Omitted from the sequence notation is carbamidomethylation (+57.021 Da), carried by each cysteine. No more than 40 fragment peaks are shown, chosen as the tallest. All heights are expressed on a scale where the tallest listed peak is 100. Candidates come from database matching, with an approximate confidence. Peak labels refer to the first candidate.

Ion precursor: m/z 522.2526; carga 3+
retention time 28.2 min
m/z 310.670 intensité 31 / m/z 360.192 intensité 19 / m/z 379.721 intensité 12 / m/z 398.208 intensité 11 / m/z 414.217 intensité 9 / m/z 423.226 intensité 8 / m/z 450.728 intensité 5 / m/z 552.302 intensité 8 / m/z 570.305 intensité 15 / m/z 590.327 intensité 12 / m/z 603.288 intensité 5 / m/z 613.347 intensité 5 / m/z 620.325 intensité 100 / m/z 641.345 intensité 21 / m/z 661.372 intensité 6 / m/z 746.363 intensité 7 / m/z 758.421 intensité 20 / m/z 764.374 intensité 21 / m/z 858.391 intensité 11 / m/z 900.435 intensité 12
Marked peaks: 360.192 is y3 | 620.325 is y5 | 764.374 is y7 | 570.305 is b5 | 641.345 is b6 | 858.391 is b8 | 603.288 is y5-NH3 | 746.363 is y7-H2O | 552.302 is b5-H2O | 613.347 is a6
Ranking:
1. FHLTAACGSPYGQR, probability 90%
Formula: C68H101N21O20S | Theoretical neutral mass: 1563.7252 Da | Error: +6.8 ppm | Backbone bonds with an ion: 6 of 13 | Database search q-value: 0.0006 | Measured neutral mass: 1563.736 Da

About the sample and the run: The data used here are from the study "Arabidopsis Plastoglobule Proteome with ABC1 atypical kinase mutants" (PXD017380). Taxon: Arabidopsis thaliana. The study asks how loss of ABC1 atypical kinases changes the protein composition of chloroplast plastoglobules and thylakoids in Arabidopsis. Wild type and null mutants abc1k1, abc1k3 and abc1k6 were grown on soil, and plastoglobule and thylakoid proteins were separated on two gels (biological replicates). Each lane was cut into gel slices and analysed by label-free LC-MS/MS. Experimental condition: strain: Col-0; time: 2.5 weeks growth; medium: soil, 16 hour photoperiod. Proteolysis was carried out with trypsin. Analysis was carried out on Q Exactive.